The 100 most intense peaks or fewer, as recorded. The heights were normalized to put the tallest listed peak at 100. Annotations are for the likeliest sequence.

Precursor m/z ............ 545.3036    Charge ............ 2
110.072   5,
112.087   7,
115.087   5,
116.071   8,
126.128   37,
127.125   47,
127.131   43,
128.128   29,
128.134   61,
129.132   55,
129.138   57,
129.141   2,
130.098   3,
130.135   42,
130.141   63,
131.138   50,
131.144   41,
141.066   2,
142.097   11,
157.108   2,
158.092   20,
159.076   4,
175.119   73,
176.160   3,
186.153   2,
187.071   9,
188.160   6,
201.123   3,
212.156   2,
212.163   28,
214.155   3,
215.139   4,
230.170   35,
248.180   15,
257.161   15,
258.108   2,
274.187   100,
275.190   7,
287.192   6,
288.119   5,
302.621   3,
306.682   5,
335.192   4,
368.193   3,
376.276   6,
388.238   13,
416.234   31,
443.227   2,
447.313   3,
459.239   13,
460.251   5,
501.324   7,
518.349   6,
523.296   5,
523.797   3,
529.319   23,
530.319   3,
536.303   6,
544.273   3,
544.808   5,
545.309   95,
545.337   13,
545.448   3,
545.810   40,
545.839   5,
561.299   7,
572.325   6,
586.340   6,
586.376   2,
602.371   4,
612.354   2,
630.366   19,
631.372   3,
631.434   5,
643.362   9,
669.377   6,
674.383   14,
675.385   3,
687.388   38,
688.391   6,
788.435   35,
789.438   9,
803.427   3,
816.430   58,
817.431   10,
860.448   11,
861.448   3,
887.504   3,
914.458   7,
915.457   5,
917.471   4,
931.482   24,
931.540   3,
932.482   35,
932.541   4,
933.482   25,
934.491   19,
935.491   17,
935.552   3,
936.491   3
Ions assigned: 175.119 y1; 274.187 y2; 460.251 y4; 561.299 y5; 674.383 y6; 803.427 y7; 287.192 b1; 416.234 b2; 529.319 b3; 630.366 b4; 687.388 b5; 816.430 b6; 157.108 y1-H2O; 158.092 y1-NH3; 257.161 y2-NH3; 443.227 y4-NH3; 612.354 b4-H2O; 669.377 b5-H2O; 388.238 a2; 501.324 a3; 602.371 a4; 788.435 a6; 536.303 precursor-H2O 2+; 545.309 precursor 2+; 141.066 int. TG-H2O; 159.076 int. TG; 187.071 int. GE; 215.139 int. LT; 288.119 int. TGE; 112.087 immonium R-NH3; 230.170 cleaved tag; 126.128 reporter; 127.125 reporter; 127.131 reporter; 128.128 reporter; 128.134 reporter; 129.132 reporter; 129.138 reporter; 129.141 reporter; 130.135 reporter; 130.141 reporter; 131.138 reporter; 131.144 reporter; 275.190 y2 M+1; 530.319 b3 M+1; 545.810 precursor 2+ M+1; 631.372 b4 M+1; 675.385 y6 M+1; 688.391 b5 M+1; 789.438 a6 M+1; 817.431 b6 M+1
Potential peptides:
- (+229.16)-GELTGEVR [fair]
- (+229.16)-GEITGEVR [speculative]
Precursor neutral mass: 1088.593 Da

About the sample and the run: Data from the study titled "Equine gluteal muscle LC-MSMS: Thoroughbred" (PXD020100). The sample was prepared from Equus caballus. Snap-frozen gluteus medius lysed in RIPA with protease inhibitors, FASP trypsin digestion, TMT11 labelling, fractionation, 125 min PepMap RSLC nanoLC, Q Exactive HF-X, top-20 HCD (120k MS1, 45k MS2). The sample: strain: Thoroughbred; material: gluteus medius muscle; mixed groups: 5 RER-susceptible and 5 control horses in one TMT11 multiplex. Digestion: trypsin.